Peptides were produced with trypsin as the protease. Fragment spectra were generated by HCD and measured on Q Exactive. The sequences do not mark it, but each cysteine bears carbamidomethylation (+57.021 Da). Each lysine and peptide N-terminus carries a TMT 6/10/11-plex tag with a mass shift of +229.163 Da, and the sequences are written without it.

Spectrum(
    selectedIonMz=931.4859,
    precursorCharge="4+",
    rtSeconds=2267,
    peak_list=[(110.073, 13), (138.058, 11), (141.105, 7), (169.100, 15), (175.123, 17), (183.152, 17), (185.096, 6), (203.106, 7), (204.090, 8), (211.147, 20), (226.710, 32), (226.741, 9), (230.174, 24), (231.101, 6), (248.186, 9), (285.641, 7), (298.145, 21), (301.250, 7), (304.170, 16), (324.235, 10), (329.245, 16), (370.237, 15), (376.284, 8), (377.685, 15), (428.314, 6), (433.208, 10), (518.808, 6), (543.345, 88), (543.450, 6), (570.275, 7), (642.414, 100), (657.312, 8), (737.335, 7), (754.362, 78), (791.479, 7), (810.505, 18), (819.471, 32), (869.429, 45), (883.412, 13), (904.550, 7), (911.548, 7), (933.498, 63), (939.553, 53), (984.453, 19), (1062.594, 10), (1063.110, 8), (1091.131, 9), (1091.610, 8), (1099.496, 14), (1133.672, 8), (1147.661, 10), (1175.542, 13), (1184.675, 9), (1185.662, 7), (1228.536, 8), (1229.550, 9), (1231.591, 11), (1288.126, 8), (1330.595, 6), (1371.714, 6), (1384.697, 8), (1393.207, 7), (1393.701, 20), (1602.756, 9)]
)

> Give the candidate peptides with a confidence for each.
1. VVDVPAEPLLLTYRPDDGLTTEDTEPSHEER | 99%

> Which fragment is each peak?
y1 = 175.12 | y2 = 304.17 | y3 = 433.21 | y4 = 570.28 | y4²⁺ = 285.64 | y5 = 657.31 | y6 = 754.36 | y6²⁺ = 377.69 | y7 = 883.41 | y8 = 984.45 | y9 = 1099.50 | y10 = 1228.54 | b1 = 329.25 | b2 = 428.31 | b3 = 543.35 | b4 = 642.41 | b6 = 810.51 | b7 = 939.55 | y6-NH3 = 737.34 | a1 = 301.25 | a7 = 911.55 | internal PA-CO = 141.11 | internal PA = 169.10 | internal PL-CO = 183.15 | internal PS = 185.10 | internal TT = 203.11 | internal PL = 211.15 | internal TE = 231.10 | internal PAE = 298.15 | internal PLL = 324.24 | H immonium = 110.07 | tag ion = 230.17 | y10 13C = 1229.55